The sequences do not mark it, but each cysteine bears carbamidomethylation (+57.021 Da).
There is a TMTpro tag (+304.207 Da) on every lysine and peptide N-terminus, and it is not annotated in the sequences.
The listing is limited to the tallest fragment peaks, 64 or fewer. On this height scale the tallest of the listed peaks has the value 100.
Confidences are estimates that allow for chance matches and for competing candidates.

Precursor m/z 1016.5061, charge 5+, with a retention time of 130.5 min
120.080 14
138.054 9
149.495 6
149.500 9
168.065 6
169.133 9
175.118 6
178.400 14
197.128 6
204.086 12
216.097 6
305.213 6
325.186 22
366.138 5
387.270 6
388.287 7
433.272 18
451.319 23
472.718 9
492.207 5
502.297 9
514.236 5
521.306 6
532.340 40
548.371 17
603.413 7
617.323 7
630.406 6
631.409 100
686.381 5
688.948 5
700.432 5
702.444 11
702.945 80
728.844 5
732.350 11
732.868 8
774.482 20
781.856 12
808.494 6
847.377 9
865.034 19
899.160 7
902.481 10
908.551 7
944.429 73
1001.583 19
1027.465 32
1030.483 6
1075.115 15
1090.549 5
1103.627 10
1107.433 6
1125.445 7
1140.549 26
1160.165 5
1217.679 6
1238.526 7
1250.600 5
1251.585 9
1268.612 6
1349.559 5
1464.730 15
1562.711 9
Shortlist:
1. QVVPPFKPNISGEFGLDNFDSQFTNEPVQLT(ph)PDDDDIVR (almost certain)
PTMs: phosphorylation on T31; Calculated mass: 5077.4883 Da; Error: +1.1 ppm; Share of listed intensity explained: 78%; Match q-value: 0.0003; Protein's organism: Homo sapiens; Observed mass: 5077.494 Da; Stretches of unproven order: P4-K7, P8-N9, G12-E13, N18-Q22, F23-E26, P27-Q29, I37-V38
Fragment ions:
631.409	b3
702.945	b7 2+
944.429	y8
532.340	b2
1027.465	y17 2+
1140.549	y10-H3PO4
325.186	int PNI
774.482	int PPFK
1001.583	b13 2+
865.034	b10 2+
433.272	b1
1075.115	b14 2+
1464.730	y13-H3PO4
120.080	imm. F
781.856	y13 2+
732.350	y6
1103.627	b15 2+
847.377	y7
1562.711	y13
169.133	int VP-CO
472.718	y8 2+
502.297	y4
732.868	y13-H3PO4 2+
617.323	y5
603.413	a3
1125.445	y9
908.551	b11 2+
1238.526	y10
216.097	int SQ
197.128	int VP
305.213	cleaved tag
808.494	b9 2+
175.118	y1
1107.433	y9-H2O
1217.679	b17 2+
1268.612	y11-H3PO4
387.270	y3
1160.165	b16 2+
1349.559	y11-NH3
514.236	y9-H3PO4 2+
492.207	int FTNE

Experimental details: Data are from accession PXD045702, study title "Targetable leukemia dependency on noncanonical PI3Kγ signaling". Sample source (organism): Homo sapiens. Conditions of this sample: extract: phosphopeptide enrichment (Fe-NTA). Proteolytic enzyme: trypsin. The fragmentation method was HCD, and the measurements were made on Orbitrap Fusion Lumos.